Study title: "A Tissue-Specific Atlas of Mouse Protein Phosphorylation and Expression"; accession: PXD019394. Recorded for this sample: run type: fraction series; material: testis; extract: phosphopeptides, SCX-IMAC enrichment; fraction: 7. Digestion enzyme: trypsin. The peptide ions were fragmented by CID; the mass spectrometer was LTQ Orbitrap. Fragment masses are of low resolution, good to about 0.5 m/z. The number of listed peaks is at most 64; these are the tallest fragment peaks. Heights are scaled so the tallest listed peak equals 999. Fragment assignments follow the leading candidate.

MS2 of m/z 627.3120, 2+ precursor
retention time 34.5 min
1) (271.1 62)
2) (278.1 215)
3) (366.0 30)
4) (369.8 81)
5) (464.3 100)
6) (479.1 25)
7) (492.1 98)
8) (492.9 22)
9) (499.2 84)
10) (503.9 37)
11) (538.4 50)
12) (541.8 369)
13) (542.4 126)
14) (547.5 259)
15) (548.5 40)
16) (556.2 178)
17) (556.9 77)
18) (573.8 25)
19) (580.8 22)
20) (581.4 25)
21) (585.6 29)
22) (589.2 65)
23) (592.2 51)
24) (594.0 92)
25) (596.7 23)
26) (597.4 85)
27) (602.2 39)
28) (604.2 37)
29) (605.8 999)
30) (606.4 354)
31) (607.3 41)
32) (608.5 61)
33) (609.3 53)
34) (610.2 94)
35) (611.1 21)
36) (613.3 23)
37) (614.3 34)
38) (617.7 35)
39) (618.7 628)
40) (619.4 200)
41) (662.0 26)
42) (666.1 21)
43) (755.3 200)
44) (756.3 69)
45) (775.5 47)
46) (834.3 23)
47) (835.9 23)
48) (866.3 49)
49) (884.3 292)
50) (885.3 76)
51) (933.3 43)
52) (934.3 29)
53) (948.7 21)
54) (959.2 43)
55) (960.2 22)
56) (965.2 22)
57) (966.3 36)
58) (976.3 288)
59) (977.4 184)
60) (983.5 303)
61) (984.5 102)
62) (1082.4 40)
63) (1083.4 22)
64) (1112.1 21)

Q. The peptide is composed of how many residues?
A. A total of 10 residues.

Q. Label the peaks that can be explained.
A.
618.7	p-H2O(2+)
983.5	y(8)
884.3	y(7)
976.3	b(8)
278.1	y(2)
755.3	y(6)
977.4	b(8)+i
556.2	y(9)(2+)
984.5	y(8)+i
464.3	y(4)
492.1	y(8)(2+)
499.2	b(4)
885.3	y(7)+i
756.3	y(6)+i
271.1	b(2)
592.2	y(5)
866.3	y(7)-H2O

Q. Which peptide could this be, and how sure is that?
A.
- [Carbamyl]-VQVEYKGEMK (90%)

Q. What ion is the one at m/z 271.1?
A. The peak at m/z 271.1 comes from b(2), that is, the first 2 residues (VQ), charge 1+.

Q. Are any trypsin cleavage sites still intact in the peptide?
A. The count is 1, after K6.

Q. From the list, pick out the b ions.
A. b2, b4 and b8.

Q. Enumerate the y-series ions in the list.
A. y2, y4, y5, y6, y7, y8 and y9.